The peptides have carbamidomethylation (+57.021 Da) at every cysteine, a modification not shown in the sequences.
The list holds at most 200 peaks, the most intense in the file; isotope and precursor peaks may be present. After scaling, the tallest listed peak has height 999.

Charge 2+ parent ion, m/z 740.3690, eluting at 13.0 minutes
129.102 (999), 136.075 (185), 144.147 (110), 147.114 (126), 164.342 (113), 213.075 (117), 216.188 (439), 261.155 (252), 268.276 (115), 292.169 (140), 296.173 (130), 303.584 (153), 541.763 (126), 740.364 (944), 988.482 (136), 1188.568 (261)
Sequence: YKAEVEEGEALNK
Estimated confidence: 90%
Modifications: none
Theoretical neutral mass: 1478.7253 Da
Cleavages seen: 4 of 12
Source protein: 14-3-3 domain-containing protein (H312_02084, A0A059F091)
Protein positions: 138-150
Residues whose order the peaks leave open: Y1-K2, A3-E4, V5-L11
Explained peaks:
* 147.114 = y1
* 261.155 = y2
* 988.482 = y9
* 1188.568 = y11
* 292.169 = b2
* 129.102 = y1-H2O
* 740.364 = parent++
* 136.075 = Y immonium

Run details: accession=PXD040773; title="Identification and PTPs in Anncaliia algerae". Sample species: Anncaliia algerae. Sample conditions: material: purified polar tubes from germinated spores; extract: total extract: 2.5% SDS with 100 mM DTT. Protease for the digest: trypsin. For these measurements the instrument was Q Exactive HF and fragmentation was done by HCD.